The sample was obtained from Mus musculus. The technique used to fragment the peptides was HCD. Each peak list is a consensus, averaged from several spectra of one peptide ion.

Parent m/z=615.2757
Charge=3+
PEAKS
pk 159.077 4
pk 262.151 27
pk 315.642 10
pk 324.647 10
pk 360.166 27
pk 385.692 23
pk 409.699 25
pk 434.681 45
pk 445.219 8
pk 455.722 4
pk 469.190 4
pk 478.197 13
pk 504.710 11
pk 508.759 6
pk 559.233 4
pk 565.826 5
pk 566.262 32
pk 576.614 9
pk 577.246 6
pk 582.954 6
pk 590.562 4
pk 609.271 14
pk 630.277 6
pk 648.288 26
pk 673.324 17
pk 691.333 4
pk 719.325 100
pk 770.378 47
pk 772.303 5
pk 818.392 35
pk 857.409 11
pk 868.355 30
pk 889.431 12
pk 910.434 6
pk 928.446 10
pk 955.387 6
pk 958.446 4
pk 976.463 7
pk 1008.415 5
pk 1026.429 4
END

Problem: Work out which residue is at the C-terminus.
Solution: R = arginine.

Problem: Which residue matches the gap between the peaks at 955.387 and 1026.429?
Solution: With a residue mass of 71.037, alanine (A) matches the gap of 71.042.

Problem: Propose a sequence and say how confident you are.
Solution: (itraq4)-C(cam)GQSAAVASPGGS(ph)IDSR
Confidence: good

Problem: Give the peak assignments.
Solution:
719.33 b6
770.38 y8-H3PO4
434.68 y8^2
818.39 b7
868.36 y8
262.15 y2
648.29 b5
385.69 y8-H3PO4^2
673.32 y7-H3PO4
609.27 p-H2O^3
478.20 y9^2
889.43 b8
857.41 y9-H3PO4
504.71 y10-H2O^2
928.45 y10-H3PO4
976.46 b9
577.25 b4
955.39 y9
630.28 b5-H2O
1008.42 y10-H2O
469.19 y9-H2O^2
1026.43 y10
958.45 b9-H2O
691.33 a6
159.08 SA internal

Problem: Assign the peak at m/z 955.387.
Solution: Ion y9 is the peak at m/z 955.387: the last 9 residues (SPGGSIDSR), charge 1+.